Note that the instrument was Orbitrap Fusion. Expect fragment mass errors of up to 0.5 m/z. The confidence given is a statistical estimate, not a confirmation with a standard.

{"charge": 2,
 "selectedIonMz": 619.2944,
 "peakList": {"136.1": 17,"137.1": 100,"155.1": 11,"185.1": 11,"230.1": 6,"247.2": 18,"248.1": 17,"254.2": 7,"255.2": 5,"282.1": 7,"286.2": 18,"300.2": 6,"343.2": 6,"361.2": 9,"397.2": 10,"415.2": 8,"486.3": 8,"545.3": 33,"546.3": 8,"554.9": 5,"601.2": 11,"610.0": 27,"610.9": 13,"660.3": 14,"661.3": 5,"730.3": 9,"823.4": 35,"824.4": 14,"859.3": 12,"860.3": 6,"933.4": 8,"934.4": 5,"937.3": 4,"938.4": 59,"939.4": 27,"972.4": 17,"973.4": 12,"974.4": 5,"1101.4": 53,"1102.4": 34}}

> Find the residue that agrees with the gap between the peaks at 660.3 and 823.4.
The distance between the peaks is 163.1, which fits the residue mass of tyrosine (Y), 163.1.

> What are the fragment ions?
| m/z | ion |
|---|---|
| 185.1 | y1 +R[Label:13C(6)15N(4)] |
| 545.3 | y5 |
| 660.3 | y6 +D |
| 823.4 | y7 +Y |
| 938.4 | y8 +D |
| 1101.4 | y9 +Y |
| 300.2 | b2 +K[Label:13C(6)15N(2)]Y |
| 415.2 | b3 +D |
| 282.1 | b2-H2O |
| 397.2 | b3-H2O |
| 937.3 | b8-NH3 |
| 610.0 | precursor-H2O^2+ |
| 136.1 | immonium Y |
| 546.3 | y5 iso1 |
| 661.3 | y6 iso1 |
| 824.4 | y7 iso1 |
| 939.4 | y8 iso1 |
| 1102.4 | y9 iso1 |

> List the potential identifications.
K[Label:13C(6)15N(2)]YDYDSSSVR[Label:13C(6)15N(4)] - 99%

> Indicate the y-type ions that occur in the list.
y1, y5, y6, y7, y8 and y9.

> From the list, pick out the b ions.
b2 and b3.